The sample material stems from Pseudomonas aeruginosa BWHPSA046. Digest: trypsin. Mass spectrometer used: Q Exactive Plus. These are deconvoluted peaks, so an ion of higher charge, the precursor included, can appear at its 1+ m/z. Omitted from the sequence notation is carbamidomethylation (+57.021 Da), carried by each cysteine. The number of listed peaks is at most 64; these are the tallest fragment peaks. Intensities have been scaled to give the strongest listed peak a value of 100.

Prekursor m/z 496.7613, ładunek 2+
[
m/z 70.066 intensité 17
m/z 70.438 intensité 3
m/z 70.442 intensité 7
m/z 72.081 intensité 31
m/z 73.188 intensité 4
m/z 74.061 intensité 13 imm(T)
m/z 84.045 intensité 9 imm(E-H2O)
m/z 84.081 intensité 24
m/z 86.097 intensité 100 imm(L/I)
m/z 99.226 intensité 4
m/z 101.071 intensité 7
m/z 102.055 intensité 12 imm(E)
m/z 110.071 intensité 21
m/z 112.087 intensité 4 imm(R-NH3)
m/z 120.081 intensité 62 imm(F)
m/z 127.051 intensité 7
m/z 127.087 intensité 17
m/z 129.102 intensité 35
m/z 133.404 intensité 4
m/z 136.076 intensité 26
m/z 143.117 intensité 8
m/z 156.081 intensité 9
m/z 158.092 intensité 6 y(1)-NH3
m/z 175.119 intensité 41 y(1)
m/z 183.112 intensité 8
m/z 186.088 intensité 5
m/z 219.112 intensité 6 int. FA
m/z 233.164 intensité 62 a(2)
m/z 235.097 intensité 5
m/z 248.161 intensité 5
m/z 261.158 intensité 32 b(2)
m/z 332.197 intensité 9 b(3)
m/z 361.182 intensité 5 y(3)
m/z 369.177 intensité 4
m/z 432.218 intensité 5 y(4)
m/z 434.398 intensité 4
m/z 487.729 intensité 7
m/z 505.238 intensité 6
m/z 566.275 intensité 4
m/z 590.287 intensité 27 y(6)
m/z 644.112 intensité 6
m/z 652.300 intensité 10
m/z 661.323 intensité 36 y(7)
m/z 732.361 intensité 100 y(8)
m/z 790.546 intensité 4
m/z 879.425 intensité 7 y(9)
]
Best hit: LFAAGTAGER, 99%
Modified residues: none; Precursor mass error: -0.7 ppm; Bonds covered: 7 of 9; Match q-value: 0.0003